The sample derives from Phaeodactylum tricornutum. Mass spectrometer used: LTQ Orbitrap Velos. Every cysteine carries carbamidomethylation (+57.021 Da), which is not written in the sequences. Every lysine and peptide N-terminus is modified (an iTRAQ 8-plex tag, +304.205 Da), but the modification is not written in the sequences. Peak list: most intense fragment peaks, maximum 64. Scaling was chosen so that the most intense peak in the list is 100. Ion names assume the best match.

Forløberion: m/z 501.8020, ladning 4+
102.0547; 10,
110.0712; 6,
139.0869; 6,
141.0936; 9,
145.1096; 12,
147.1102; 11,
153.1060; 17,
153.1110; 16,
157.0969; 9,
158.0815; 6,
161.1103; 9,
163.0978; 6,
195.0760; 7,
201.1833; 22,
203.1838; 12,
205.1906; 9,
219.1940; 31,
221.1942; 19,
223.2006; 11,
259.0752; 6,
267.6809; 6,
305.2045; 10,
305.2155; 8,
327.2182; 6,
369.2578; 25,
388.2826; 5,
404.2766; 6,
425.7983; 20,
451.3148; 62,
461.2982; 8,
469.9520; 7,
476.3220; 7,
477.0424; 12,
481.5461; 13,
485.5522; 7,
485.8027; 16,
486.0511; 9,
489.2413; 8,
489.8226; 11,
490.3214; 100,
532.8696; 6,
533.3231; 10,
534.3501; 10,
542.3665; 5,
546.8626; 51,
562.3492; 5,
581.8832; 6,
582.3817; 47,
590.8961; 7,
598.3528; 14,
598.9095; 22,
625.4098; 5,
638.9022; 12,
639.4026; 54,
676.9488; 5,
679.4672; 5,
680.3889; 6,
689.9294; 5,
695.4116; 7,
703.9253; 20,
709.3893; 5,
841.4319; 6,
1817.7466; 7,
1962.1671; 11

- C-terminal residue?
  It is lysine (K).

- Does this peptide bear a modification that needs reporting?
  Yes - oxidation on M8.

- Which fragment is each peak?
  490.3214 -> b3^2+, 451.3148 -> y1, 639.4026 -> b6^2+, 546.8626 -> b4^2+, 582.3817 -> b5^2+, 369.2578 -> b1^2+, 425.7983 -> b2^2+, 703.9253 -> b7^2+, 485.8027 -> prec-CH4SO^4+, 598.3528 -> y2, 534.3501 -> y2-CH4SO, 102.0547 -> imm E, 486.0511 -> prec-CH4SO^4+ isotope, 305.2155 -> intact tag, 695.4116 -> b7-NH3^2+, 841.4319 -> y4, 709.3893 -> y3-H2O

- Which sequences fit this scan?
  KLEIANEM(+15.99)K (0.99)

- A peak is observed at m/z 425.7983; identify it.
  m/z 425.7983 is assigned as b2^2+, that is, the first 2 residues (KL), charge 2+.

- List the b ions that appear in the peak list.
  b1, b2, b3, b4, b5, b6 and b7.

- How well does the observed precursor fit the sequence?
  Using the theoretical m/z of 501.8036, one obtains an error of -3.2 ppm.

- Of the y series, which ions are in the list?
  y1, y2 and y4.